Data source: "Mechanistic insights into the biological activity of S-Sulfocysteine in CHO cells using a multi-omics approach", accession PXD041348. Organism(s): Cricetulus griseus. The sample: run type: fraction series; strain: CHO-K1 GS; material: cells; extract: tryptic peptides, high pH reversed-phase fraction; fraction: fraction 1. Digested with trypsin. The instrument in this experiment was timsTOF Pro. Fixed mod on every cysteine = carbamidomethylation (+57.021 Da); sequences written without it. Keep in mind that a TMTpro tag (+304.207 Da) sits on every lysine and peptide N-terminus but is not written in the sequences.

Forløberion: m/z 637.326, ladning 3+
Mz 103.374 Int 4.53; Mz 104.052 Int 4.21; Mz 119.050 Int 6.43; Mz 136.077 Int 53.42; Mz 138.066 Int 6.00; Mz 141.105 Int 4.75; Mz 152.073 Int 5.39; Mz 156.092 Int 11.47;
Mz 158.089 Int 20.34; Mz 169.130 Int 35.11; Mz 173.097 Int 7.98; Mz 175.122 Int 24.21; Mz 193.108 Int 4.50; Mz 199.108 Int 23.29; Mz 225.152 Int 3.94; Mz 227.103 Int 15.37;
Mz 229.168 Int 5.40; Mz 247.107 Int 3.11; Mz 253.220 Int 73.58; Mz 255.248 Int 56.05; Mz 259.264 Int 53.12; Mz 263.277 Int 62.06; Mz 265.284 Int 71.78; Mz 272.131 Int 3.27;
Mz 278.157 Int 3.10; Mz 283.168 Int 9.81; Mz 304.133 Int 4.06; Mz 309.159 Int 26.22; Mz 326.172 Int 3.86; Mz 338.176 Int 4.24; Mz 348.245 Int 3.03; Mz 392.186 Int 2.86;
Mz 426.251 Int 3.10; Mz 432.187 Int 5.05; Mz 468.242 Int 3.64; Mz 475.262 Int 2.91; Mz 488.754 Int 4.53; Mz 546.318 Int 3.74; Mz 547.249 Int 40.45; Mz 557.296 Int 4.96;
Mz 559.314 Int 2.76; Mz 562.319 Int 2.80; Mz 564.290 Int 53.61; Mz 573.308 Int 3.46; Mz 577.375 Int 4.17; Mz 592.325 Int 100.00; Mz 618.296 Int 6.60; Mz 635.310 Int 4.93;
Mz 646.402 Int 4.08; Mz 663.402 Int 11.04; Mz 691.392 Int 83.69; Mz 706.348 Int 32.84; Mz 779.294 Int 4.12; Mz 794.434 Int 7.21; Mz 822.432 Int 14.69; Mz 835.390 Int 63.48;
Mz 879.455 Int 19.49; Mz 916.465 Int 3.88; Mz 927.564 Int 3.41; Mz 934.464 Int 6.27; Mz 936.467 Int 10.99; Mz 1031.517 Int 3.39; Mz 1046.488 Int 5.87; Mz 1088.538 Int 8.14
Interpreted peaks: 175.122 [y1], 338.176 [y2], 635.310 [y5], 706.348 [y6], 835.390 [y7], 934.464 [y8], 1031.517 [y9], 1088.538 [y10], 592.325 [b3], 691.392 [b4], 822.432 [b5], 879.455 [b6], 547.249 [y4-NH3], 618.296 [y5-NH3], 309.159 [y5-H2O 2+], 916.465 [y8-H2O], 663.402 [a4], 794.434 [a5], 199.108 [int(PE-CO)], 227.103 [int(PE)], 326.172 [int(PVE)], 468.242 [int(PVEAA)], 104.052 [imm M], 136.077 [imm Y]
Matches: {"ASEVMGPVEAAPEYR": 0.99}
Chemical formula: C77[13C]7H133N19[15N]2O27S | Monoisotopic mass: 1908.9576 Da | Share of listed intensity explained: 49% | Bond coverage: 10 of 14 | Observed mass: 1908.956 Da